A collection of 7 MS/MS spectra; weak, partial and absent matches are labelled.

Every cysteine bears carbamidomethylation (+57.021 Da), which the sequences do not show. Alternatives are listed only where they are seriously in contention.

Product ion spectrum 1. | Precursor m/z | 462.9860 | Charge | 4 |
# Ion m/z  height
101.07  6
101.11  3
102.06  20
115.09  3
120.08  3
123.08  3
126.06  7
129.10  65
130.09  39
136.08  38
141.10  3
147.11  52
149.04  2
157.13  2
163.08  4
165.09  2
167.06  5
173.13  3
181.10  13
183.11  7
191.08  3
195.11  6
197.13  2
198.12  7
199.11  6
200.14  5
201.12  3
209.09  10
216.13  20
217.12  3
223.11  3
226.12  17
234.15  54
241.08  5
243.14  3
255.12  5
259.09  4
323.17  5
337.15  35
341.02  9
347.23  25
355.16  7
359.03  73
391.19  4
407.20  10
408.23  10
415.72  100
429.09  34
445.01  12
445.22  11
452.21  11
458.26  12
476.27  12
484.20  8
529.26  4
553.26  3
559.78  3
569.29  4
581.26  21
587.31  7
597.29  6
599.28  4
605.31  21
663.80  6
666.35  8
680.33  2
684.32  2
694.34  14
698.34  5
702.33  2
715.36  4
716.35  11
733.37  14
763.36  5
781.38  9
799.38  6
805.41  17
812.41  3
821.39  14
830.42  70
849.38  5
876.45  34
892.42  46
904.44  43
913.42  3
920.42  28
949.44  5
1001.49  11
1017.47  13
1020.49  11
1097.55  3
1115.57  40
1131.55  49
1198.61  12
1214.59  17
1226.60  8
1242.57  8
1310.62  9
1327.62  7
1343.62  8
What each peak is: -
Likeliest peptide: unknown
Observed mass: 1847.915 Da

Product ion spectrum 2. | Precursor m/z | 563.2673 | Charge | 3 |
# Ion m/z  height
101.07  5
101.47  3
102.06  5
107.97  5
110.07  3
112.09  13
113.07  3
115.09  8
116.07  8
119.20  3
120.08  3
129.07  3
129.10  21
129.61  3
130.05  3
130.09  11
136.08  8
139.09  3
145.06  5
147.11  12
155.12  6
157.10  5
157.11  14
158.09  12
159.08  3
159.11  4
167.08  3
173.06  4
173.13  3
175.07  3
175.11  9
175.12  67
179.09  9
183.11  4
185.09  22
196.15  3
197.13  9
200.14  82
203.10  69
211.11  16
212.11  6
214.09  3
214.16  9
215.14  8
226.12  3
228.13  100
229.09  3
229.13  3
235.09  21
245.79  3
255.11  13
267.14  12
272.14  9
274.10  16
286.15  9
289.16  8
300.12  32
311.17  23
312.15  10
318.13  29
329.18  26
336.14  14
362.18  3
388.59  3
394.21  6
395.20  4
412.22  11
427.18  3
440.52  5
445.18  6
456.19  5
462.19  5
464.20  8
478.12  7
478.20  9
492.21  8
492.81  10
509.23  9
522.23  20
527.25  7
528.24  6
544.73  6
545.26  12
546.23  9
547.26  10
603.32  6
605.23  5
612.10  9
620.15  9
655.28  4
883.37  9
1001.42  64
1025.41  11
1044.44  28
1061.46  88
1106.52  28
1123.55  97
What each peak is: -
Likeliest peptide: not identified
Observed mass: 1686.780 Da

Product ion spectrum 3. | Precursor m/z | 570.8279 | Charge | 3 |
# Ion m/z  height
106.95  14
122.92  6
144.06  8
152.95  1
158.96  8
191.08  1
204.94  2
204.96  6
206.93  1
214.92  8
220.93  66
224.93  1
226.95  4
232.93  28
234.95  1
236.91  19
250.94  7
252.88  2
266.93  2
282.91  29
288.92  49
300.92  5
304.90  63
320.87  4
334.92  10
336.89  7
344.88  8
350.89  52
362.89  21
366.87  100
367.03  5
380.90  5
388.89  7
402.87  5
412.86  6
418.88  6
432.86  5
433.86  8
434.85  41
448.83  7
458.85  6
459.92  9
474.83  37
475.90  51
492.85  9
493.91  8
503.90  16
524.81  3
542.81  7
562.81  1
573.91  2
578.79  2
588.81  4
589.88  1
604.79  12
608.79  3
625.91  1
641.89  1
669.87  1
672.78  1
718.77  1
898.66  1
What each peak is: -
Likeliest peptide: none found
Observed mass: 1709.462 Da

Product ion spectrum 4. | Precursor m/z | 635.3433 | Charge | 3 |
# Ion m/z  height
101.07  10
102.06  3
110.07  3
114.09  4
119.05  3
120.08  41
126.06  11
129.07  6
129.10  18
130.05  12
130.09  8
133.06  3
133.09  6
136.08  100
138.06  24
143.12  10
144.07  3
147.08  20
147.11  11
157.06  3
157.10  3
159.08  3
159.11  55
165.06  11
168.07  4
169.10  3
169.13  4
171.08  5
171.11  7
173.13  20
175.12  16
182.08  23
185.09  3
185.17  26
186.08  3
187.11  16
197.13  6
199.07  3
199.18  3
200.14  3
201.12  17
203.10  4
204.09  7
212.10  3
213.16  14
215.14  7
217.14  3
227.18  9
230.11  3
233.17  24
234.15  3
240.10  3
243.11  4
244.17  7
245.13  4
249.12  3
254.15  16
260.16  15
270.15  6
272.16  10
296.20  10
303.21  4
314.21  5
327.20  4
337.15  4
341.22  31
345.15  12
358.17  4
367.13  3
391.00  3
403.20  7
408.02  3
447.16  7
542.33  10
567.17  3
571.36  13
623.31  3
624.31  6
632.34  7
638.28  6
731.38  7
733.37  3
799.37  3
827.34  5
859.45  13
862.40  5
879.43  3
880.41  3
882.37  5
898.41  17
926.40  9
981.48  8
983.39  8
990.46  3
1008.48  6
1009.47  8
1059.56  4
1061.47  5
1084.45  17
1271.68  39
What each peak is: -
Likeliest peptide: unknown
Observed mass: 1903.008 Da

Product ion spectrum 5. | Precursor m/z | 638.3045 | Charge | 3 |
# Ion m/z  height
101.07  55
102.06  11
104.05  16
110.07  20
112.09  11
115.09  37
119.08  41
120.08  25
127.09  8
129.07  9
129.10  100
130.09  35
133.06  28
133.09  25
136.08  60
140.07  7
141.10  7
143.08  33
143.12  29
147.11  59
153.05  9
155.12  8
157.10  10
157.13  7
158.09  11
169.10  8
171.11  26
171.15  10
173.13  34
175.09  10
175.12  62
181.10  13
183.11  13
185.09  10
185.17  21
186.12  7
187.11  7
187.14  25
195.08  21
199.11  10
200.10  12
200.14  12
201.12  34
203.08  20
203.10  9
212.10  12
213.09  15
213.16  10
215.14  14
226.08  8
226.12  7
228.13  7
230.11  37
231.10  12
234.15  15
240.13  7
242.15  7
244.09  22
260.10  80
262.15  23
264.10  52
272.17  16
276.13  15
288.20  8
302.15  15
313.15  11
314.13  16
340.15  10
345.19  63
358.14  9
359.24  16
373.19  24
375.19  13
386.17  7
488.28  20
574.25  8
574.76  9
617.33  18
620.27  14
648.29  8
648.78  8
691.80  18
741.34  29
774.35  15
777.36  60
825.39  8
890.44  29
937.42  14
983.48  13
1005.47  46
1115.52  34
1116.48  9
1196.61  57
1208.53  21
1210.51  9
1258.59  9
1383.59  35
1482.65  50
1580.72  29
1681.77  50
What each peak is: -
Likeliest peptide: unknown
Observed mass: 1911.892 Da

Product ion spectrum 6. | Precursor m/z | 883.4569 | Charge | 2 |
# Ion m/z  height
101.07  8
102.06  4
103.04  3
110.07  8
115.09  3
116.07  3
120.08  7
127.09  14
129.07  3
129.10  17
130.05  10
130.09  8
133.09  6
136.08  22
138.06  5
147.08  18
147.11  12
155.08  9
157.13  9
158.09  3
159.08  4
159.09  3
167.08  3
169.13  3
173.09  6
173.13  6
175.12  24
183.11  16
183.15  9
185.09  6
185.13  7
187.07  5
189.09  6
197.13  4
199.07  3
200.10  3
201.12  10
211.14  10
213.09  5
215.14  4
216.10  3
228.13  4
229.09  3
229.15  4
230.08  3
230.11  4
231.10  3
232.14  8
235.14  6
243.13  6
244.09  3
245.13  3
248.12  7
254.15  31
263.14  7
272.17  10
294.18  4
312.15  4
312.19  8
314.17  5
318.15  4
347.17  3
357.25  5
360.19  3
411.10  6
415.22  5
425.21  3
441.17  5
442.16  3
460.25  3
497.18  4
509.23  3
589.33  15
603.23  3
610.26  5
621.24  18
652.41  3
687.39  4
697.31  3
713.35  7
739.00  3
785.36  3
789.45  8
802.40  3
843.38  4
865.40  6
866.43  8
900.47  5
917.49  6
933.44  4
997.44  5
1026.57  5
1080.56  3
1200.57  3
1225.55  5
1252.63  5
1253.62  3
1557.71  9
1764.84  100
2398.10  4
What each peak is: -
Likeliest peptide: none found
Observed mass: 1764.899 Da

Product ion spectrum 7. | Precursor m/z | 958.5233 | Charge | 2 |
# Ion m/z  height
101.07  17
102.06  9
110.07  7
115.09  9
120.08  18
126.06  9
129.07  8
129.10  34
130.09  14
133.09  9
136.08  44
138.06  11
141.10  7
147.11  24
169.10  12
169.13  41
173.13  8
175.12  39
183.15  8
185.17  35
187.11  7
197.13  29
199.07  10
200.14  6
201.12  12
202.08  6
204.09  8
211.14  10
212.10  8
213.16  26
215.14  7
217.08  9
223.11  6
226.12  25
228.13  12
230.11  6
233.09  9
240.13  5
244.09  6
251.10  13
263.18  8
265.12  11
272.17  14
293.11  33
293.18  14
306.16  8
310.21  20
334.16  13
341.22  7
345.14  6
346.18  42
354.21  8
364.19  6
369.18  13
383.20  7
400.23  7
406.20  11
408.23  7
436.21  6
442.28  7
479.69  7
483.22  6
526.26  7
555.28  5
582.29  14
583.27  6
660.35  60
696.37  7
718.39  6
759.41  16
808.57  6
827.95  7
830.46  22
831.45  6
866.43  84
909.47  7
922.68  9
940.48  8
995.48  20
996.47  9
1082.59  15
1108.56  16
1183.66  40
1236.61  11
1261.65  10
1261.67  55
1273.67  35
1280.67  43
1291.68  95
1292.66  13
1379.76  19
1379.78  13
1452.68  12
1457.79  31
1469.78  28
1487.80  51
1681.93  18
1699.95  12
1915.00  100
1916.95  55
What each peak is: -
Likeliest peptide: not identified
Observed mass: 1915.032 Da

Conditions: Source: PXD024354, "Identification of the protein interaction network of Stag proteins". The sample analysed here came from Homo sapiens. The study maps chromatin-bound STAG1 (SA1) interaction partners in HCT116 cells with and without acute auxin-induced RAD21 (cohesin) degradation. SA1 immunoprecipitations from untreated, auxin-treated, control siRNA and SA1 siRNA cells, plus IgG mock pulldowns, were compared by label-free quantification in three biological replicates. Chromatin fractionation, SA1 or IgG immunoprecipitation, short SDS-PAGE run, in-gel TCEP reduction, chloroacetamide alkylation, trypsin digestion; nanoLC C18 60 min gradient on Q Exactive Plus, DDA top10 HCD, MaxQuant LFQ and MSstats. The peptides result from digestion with trypsin. Fragments with a clear isotope pattern were recalculated as singly charged ions.